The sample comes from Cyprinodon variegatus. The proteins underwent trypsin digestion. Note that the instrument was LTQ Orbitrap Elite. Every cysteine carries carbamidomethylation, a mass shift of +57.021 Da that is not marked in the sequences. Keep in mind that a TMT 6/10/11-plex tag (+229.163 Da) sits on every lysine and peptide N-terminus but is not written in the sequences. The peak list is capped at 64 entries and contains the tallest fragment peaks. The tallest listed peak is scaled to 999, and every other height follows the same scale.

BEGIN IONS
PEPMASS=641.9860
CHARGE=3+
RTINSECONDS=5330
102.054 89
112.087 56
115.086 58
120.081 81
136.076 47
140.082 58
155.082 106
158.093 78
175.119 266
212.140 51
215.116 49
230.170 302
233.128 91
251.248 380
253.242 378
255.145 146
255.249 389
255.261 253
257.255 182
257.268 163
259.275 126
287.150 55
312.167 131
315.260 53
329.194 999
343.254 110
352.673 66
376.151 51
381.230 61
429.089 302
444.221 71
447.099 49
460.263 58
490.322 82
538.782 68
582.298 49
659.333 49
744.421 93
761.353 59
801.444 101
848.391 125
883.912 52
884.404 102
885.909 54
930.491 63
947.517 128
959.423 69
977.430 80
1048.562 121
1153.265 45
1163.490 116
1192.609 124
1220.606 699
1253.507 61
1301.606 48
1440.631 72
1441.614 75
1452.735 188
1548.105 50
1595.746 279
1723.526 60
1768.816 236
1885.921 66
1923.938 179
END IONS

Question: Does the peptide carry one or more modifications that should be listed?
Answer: No, none to report.

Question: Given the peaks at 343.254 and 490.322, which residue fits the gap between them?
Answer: The two peaks differ by 147.068; this matches phenylalanine (F), residue mass 147.068.

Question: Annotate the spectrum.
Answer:
mz,ion
175.119,y1
329.194,y3
444.221,y4
352.673,y6 2+
761.353,y7
848.391,y8
977.430,y9
1163.490,y11
343.254,b1
490.322,b2
381.230,b4 2+
947.517,b6
538.782,b7 2+
582.298,b8 2+
1220.606,b9
659.333,b10 2+
1595.746,b12
158.093,y1-NH3
255.145,y2-NH3
312.167,y3-NH3
959.423,y9-H2O
744.421,b4-NH3
801.444,b5-NH3
930.491,b6-NH3
315.260,a1
1192.609,a9
1923.938,prec
155.082,int(GP)
376.151,int(PYD)
102.054,immonium E
112.087,immonium R-NH3
120.081,immonium F
136.076,immonium Y
230.170,tag ion

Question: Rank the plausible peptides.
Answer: IFRDGEESGPYDGPR (confidence 0.99)

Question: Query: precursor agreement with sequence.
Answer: The m/z should be 641.9848 in theory, so the error is +1.9 ppm.

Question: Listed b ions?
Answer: b1, b2, b4, b6, b7, b8, b9, b10 and b12.

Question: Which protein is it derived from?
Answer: Protein disulfide-isomerase (A0A3Q2DYC6), residues 94 to 108.